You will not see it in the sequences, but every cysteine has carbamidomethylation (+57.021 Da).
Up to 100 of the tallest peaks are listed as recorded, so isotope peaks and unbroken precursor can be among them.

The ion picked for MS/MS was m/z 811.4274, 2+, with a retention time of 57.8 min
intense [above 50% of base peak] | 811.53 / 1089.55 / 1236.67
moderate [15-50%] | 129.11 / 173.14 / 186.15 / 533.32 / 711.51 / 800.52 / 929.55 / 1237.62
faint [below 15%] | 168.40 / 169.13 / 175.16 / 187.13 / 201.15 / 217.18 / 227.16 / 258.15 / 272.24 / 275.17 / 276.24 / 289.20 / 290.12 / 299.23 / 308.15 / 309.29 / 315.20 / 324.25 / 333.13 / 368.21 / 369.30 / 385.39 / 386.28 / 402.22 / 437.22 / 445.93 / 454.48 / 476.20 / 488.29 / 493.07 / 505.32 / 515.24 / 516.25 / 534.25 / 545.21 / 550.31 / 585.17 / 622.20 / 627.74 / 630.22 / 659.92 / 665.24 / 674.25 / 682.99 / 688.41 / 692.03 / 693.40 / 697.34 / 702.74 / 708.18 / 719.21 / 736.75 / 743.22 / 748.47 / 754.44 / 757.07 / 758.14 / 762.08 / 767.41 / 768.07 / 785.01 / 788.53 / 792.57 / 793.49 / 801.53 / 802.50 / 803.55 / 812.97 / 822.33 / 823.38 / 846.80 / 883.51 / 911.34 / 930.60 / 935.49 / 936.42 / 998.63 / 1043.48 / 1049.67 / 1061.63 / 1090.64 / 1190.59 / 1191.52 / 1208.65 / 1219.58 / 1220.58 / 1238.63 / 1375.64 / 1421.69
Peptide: SLGKFCEGLS(+27.99)ILNR (probable)
Chemical formula: C70H116N20O22S; Theoretical neutral mass: 1620.8294 Da; Mass error: +6.7 ppm; Explained intensity: 50%; Bonds covered: 10 of 13
Ion assignments: 175.16 y1, 289.20 y2, 402.22 y3, 630.22 y5, 800.52 y7, 929.55 y8, 1089.55 y9, 1236.67 y10, 682.99 y11 2+, 1421.69 y12, 711.51 y12 2+, 201.15 b2, 258.15 b3, 386.28 b4, 533.32 b5, 693.40 b6, 822.33 b7, 272.24 y2-NH3, 1219.58 y10-NH3, 368.21 b4-H2O, 173.14 a2, 505.32 a5, 515.24 b5-H2O or y4, 802.50 p-H2O 2+, 534.25 b5 isotope, 801.53 y7 isotope, 823.38 b7 isotope, 930.60 y8 isotope, 1090.64 y9 isotope, 1237.62 y10 isotope

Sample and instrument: The sample comes from Sus scrofa domesticus. The study asks which proteins in seminal plasma extracellular vesicles relate to sperm motility in boars. Eight Duroc boars were split into high and low sperm motility groups (four each), and vesicle proteomes were compared by label-free LC-MS/MS alongside whole-transcriptome sequencing. Sample conditions: strain: Duroc; material: seminal plasma extracellular vesicles; method: nano-LC C18, Orbitrap Fusion Lumos, positive mode, data-dependent acquisition. The enzyme used for digestion was trypsin. Peptide fragmentation: HCD. Fragments were measured at unit resolution, so match them within 0.5 m/z.